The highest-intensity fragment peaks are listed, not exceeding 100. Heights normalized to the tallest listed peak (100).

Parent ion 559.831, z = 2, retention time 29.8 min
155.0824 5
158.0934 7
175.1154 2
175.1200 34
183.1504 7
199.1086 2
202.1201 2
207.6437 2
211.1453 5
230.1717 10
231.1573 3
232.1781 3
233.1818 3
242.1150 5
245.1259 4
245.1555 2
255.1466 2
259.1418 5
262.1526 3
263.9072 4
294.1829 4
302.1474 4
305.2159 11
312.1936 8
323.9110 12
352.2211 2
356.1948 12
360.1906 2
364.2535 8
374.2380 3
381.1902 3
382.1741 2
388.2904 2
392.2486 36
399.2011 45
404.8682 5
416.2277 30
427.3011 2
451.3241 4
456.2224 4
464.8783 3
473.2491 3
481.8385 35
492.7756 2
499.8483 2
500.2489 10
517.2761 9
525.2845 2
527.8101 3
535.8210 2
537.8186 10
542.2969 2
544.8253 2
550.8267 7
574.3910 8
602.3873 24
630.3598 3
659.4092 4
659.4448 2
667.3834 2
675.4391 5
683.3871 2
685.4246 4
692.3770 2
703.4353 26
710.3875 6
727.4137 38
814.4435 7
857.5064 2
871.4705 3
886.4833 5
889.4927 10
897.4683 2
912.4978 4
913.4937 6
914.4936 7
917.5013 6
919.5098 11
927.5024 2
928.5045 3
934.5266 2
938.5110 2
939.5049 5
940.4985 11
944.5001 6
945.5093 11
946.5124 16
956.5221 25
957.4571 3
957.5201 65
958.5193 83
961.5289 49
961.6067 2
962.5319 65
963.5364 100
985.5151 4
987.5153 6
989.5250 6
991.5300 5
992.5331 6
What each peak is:
* 399.2011 = y4-NH3
* 727.4137 = y7
* 392.2486 = b1
* 175.1200 = y1
* 416.2277 = y4
* 703.4353 = b4
* 602.3873 = b3
* 305.2159 = intact tag
* 500.2489 = y5-NH3
* 517.2761 = y5
* 364.2535 = a1
* 312.1936 = int(PIT)
* 574.3910 = a3
* 550.8267 = prec-H2O 2+
* 158.0934 = y1-NH3
* 710.3875 = y7-NH3
* 259.1418 = y5 2+
* 242.1150 = int(PGS)
* 675.4391 = a4
* 294.1829 = int(PIT-H2O)
* 685.4246 = b4-H2O
* 302.1474 = y3-NH3
* 245.1259 = y2-NH3
* 262.1526 = y2
* 630.3598 = y6
* 857.5064 = b6
Putative IDs: {"[TMTpro]-SPITPGSR": "confident"}
Modified residues: a TMTpro tag on the N-terminus
Elemental formula: C42[13C]7H84N12[15N]2O15
Matched intensity: 32%
Bonds covered: 6 of 7
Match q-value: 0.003
Neutral mass: 1117.647 Da

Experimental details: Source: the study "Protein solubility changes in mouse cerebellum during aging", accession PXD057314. Organism: Mus musculus. The sample: run type: fraction series; material: cerebellum; fraction: 64. The enzyme used for digestion was trypsin. Fragmentation was carried out by HCD, with Orbitrap Exploris 480 as the instrument.